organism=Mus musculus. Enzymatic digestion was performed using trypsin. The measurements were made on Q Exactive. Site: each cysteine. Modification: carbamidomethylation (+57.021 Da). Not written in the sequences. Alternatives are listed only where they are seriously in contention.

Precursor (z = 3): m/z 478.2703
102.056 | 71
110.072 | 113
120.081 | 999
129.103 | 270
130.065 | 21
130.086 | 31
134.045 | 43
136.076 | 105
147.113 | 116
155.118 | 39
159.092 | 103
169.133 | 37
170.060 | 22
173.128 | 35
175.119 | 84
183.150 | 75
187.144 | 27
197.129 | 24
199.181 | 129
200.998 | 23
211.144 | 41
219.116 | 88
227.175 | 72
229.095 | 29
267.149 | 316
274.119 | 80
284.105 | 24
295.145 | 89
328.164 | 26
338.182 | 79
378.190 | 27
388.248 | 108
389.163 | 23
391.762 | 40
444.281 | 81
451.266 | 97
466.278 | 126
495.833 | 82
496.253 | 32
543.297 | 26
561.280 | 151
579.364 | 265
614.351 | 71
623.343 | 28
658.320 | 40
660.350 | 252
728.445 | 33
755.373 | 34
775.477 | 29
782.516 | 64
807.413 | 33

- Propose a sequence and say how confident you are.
  DWKLDPVLYRK
P(correct): 99%

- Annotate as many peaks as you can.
  129.103: y1-H2O
130.086: y1-NH3
136.076: Imm-Y
147.113: y1
159.092: Imm-W
274.119: a2
284.105: b2-H2O
378.190: b6^2
388.248: y6^2
466.278: y3
543.297: b4
579.364: y4
658.320: b5
755.373: b6
775.477: y6

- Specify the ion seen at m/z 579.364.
  m/z 579.364 is assigned as y4, that is, the last 4 residues (LYRK), charge 1+.

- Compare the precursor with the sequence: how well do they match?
  Theoretical m/z 478.2698; mass error +1.1 ppm.

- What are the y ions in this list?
  y1, y3, y4 and y6.

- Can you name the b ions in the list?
  b4, b5 and b6.